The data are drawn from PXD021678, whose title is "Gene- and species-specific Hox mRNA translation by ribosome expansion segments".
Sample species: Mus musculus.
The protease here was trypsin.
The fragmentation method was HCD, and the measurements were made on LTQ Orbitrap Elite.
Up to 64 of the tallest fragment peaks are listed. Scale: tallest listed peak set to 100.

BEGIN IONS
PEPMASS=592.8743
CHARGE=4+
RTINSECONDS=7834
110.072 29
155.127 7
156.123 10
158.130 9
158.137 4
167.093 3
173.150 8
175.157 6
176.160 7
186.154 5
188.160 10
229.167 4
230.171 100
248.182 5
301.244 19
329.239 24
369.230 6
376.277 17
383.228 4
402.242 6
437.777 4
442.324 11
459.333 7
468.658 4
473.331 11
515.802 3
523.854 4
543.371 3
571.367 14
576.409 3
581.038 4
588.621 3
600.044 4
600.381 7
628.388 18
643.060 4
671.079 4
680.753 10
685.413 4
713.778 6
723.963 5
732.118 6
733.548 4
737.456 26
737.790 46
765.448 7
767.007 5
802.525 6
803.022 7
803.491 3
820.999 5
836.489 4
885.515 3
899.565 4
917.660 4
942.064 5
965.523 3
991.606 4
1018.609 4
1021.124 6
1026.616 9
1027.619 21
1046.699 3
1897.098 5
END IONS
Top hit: [+229.1629]-VLEGHAEK[+229.1629]EALK[+229.1629]K[+229.1629]
Estimated probability: 99%
Chemical formula: C96[13C]16H190N22[15N]4O28 | Share of listed intensity explained: 59% | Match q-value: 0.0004 | Measured neutral mass: 2367.468 Da | Order not fixed by the main ion series: A10-K12
Fragment annotation:
376.277  y1
917.660  y4
459.333  y4^2
1046.699  y5
523.854  y5^2
468.658  y6^3
767.007  y7^2
802.525  y8^2
581.038  y9^3
899.565  y10^2
600.044  y10^3
643.060  y11^3
680.753  y12^3
329.239  b1
442.324  b2
571.367  b3
628.388  b4
765.448  b5
383.228  b5^2
836.489  b6
965.523  b7
301.244  a1
543.371  a3
737.456  a5
588.621  p-NH3^4
110.072  imm. H
230.171  intact tag
600.381  y10^3 iso1
803.022  y8^2 iso1